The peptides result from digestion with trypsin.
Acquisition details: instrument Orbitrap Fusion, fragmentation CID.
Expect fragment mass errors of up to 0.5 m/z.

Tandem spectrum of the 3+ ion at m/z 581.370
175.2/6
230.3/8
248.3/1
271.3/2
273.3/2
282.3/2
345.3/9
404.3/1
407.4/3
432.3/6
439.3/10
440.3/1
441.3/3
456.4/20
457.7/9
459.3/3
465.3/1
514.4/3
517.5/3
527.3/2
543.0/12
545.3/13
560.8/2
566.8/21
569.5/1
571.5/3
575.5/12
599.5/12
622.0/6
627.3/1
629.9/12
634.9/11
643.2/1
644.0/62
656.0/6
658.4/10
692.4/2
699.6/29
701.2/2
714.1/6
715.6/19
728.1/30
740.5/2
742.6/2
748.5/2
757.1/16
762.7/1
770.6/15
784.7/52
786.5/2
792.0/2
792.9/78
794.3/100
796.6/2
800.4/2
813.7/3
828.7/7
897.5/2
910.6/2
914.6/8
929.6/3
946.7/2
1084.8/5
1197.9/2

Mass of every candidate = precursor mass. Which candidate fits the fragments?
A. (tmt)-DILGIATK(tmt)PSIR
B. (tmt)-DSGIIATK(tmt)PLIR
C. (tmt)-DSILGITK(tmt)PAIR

(C)
Count of matched b and y ions: 8 for A, 11 for B and 24 for C.

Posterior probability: 0.99
Annotated peaks: {"y1": 175.2, "b1": 345.3, "y5^2": 407.4, "b2": 432.3, "y4-17": 439.3, "y4-17 isotope": 440.3, "y4": 456.4, "y6^2": 457.7, "y7^2": 514.4, "a3": 517.5, "y8^2": 543.0, "b3": 545.3, "precursor-18^3": 575.5, "y9^2": 599.5, "b8-18^2": 634.9, "b8^2": 644.0, "y10^2": 656.0, "b4": 658.4, "y11^2": 699.6, "b5": 715.6, "b10^2": 728.1, "b11^2": 784.7, "y5-17": 796.6, "y5": 813.7, "b6": 828.7, "y6-17": 897.5, "y6": 914.6, "b7": 929.6, "y8": 1084.8}